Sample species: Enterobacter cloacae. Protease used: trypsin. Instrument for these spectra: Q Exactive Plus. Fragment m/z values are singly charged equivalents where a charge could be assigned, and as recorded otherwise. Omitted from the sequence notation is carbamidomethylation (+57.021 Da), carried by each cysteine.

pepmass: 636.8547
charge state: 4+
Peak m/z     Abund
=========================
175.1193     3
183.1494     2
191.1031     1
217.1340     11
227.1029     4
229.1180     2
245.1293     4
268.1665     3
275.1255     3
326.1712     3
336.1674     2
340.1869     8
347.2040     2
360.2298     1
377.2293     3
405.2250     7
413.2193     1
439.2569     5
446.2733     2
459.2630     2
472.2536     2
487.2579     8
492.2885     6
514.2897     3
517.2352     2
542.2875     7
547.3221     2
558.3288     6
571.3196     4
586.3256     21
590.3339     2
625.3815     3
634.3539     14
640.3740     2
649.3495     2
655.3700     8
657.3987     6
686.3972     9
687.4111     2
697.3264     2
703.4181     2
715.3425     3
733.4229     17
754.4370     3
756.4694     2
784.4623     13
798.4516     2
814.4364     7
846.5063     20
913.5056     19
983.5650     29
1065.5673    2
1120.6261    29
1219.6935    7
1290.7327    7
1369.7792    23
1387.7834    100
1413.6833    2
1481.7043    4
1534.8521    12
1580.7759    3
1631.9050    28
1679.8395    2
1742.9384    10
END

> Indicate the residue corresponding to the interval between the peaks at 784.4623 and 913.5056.
Measured gap 129.0433 versus residue mass 129.0426: a match to glutamate (E).

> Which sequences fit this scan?
1. VPELFVVEPFPAVHHLVSTVTAR | 99%

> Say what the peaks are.
| m/z | ion |
|---|---|
| 175.12 | y1 |
| 347.20 | y3 |
| 446.27 | y4 |
| 547.32 | y5 |
| 634.35 | y6 |
| 733.42 | y7 |
| 846.51 | y8 |
| 983.57 | y9 |
| 492.29 | y9(2+) |
| 1120.63 | y10 |
| 1219.69 | y11 |
| 1290.73 | y12 |
| 1387.78 | y13 |
| 1534.85 | y14 |
| 1631.91 | y15 |
| 326.17 | b3 |
| 439.26 | b4 |
| 586.33 | b5 |
| 784.46 | b7 |
| 913.51 | b8 |
| 1369.78 | y13-H2O |
| 1742.94 | y16-H2O |
| 558.33 | a5 |
| 756.47 | a7 |
| 217.13 | PF-CO internal |
| 227.10 | PE internal |
| 229.12 | VE internal |
| 245.13 | PF internal |
| 268.17 | PAV internal |
| 275.13 | HH internal |
| 340.19 | PEL internal |
| 360.23 | LFV internal |
| 405.23 | PAVH internal |
| 413.22 | PFPA internal |
| 487.26 | PELF internal |
| 542.29 | PAVHH internal |
| 649.35 | PFPAVH internal |
| 655.37 | PAVHHL internal |

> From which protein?
Aminodeoxychorismate synthase component 1 (pabB, A0A7H8UKS6), residues 314 to 336.

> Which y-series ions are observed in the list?
y1, y3, y4, y5, y6, y7, y8, y9, y10, y11, y12, y13, y14 and y15.

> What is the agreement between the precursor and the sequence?
Against the calculated m/z of 636.8548, the error is -0.1 ppm.